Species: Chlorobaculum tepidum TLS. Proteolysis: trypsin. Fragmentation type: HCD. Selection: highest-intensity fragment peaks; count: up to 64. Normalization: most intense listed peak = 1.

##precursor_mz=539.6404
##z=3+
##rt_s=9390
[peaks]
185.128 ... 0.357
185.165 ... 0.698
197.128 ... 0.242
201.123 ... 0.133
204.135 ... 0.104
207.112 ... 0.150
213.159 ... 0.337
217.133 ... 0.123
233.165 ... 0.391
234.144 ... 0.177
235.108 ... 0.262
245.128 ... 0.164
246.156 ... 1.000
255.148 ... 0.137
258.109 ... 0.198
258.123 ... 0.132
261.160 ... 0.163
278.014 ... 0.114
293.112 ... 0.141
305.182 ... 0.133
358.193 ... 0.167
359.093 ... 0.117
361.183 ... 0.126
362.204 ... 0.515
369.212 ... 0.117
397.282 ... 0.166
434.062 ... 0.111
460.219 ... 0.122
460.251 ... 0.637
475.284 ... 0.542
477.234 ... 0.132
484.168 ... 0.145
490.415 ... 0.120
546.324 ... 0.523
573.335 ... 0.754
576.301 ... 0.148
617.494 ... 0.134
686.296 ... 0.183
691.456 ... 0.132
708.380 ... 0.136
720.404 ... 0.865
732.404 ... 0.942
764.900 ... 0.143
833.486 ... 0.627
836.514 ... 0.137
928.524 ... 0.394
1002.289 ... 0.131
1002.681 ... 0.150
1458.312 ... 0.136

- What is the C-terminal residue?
  That is lysine (K).

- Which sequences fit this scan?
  {"LVIAYEPVWAIGTGK": "99%"}

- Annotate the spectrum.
  204.135 → y2
305.182 → y3
362.204 → y4
475.284 → y5
546.324 → y6
732.404 → y7
928.524 → y9
213.159 → b2
397.282 → b4
358.193 → y7-NH3^2
185.165 → a2
477.234 → internal-IAYE
Probable co-eluting peptide: AIEDADAVIFIVDAR [z=3] - b2 185.128, y2 246.156, y3 361.183, y4 460.251, y5 573.335, b7 686.296, y6 720.404, y7 833.486